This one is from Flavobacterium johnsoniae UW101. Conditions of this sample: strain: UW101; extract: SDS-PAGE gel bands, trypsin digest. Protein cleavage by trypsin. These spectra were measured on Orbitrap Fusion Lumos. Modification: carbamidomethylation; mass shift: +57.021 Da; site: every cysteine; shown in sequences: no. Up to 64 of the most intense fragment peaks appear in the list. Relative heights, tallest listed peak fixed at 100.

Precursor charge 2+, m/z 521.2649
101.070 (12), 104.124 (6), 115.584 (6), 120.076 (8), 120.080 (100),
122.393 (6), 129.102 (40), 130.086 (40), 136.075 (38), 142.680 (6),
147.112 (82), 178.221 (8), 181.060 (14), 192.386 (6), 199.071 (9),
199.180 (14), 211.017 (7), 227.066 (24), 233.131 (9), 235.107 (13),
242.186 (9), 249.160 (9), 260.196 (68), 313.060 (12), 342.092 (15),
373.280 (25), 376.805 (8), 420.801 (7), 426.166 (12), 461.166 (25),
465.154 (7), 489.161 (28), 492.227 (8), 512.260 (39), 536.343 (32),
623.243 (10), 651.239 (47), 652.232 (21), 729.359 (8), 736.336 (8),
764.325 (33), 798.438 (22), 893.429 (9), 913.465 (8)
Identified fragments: Imm-F at 120.080 | y1 at 147.112 | y2 at 260.196 | b5-H2O at 651.239 | y1-NH3 at 130.086 | y1-H2O at 129.102 | precursor-H2O++ at 512.260 | Imm-Y at 136.075 | b6-H2O at 764.325 | y4 at 536.343 | b4-NH3 at 489.161 | y3 at 373.280 | b2-NH3 at 227.066 | y6 at 798.438 | b3-NH3 at 342.092 | int DFY at 426.166 | a1 at 101.070 | y2-H2O at 242.186 | y7 at 913.465
Peptide: QDDFYIIK (99%)
Chemical formula: C49H72N10O15
Mass error: -2.5 ppm
Source protein: ABC transporter related (Fjoh_4996, A5F9X7)
Residues: 280-287
Measured neutral mass: 1040.515 Da
Residues the ladder does not order: D3-F4